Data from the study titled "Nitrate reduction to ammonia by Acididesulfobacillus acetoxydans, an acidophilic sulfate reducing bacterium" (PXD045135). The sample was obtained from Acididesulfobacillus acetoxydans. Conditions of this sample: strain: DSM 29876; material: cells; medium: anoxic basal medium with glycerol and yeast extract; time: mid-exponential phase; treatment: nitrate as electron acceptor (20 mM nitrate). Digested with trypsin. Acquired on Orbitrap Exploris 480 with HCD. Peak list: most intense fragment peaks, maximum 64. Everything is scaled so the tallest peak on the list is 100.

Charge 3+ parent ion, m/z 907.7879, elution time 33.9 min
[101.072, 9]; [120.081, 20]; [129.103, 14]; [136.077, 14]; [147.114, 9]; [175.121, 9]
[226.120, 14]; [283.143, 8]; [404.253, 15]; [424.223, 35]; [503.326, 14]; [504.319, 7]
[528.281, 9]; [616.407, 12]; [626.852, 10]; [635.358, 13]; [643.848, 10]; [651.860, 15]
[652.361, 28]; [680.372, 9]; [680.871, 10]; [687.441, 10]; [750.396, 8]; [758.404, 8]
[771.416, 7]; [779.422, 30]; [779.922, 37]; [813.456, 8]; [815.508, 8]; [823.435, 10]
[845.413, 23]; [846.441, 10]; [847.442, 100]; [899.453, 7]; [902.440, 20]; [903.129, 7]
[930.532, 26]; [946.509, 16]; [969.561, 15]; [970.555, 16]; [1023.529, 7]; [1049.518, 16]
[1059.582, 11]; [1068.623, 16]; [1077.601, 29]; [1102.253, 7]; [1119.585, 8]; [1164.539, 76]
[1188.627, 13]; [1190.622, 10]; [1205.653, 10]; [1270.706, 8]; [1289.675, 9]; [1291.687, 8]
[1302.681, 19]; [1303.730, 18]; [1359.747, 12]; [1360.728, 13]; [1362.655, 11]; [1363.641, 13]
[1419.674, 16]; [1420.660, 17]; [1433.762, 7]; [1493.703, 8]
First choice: LREEGPYGFDPTGPQFDQAIVSGLK - high
Molecular formula: C123H185N31O39
Calculated monoisotopic mass: 2720.3446 Da
Precursor error: -1.0 ppm
Explained intensity: 51%
Bonds covered: 16 of 24
Protein match: Catalytic LigB subunit of aromatic ring-opening dioxygenase (DEACI_1292, A0A8S0W7D9)
Organism: Acididesulfobacillus acetoxydans
Peak identities: 101.072 immonium Q; 120.081 immonium F; 129.103 y1-H2O; 136.077 immonium Y; 147.114 y1; 226.120 int(PQ); 283.143 int(GPQ); 404.253 y4; 503.326 y5; 528.281 b4; 616.407 y6; 651.860 y12(2+); 680.372 y13(2+); 680.871 y13(2+) M+1; 687.441 y7; 779.422 y15(2+); 779.922 y15(2+) M+1; 815.508 y8; 845.413 b7; 902.440 b8; 930.532 y9; 1049.518 b9; 1059.582 y10-H2O; 1077.601 y10; 1164.539 b10; 1188.627 y11-NH3; 1205.653 y11; 1359.747 y13; 1362.655 b12; 1419.674 b13
Probably mixed in: EIARPFVGVVNSYTELVPGHMHLR [z=3] - 175.121 y1; 847.442 y7; 946.509 y8; 969.561 b9; 1068.623 b10